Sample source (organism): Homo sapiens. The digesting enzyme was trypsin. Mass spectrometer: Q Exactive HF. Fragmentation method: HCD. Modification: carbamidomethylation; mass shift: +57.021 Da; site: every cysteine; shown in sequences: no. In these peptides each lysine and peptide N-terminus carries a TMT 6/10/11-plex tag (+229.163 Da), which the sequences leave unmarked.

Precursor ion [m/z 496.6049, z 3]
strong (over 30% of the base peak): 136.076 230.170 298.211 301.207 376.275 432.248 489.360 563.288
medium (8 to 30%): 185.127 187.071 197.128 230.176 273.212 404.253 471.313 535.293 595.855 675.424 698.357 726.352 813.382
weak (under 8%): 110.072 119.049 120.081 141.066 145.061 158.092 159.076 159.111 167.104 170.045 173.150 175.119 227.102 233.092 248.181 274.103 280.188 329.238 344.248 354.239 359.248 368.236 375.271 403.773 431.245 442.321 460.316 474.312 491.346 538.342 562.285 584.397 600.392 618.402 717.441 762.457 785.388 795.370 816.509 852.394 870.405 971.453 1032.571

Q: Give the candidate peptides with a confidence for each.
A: AMMYSGELK [99%]

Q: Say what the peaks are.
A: 136.076 is imm. Y, 145.061 is int(SG), 159.076 is int(GE-28), 187.071 is int(GE), 230.170 is tag ion, 273.212 is a1, 274.103 is int(SGE), 301.207 is b1, 359.248 is y1-17, 376.275 is y1, 404.253 is a2, 432.248 is b2, 489.360 is y2, 535.293 is a3, 563.288 is b3, 600.392 is y3-18, 618.402 is y3, 675.424 is y4, 698.357 is a4, 726.352 is b4, 762.457 is y5, 785.388 is a5, 795.370 is b5-18, 813.382 is b5, 852.394 is b6-18, 870.405 is b6

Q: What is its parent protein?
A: Inosine-5'-monophosphate dehydrogenase 2 (IMPDH2, P12268), residues 481 to 489.

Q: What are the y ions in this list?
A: y1, y2, y3, y4 and y5.

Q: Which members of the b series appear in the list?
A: b1, b2, b3, b4, b5 and b6.

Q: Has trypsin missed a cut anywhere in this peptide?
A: None were missed.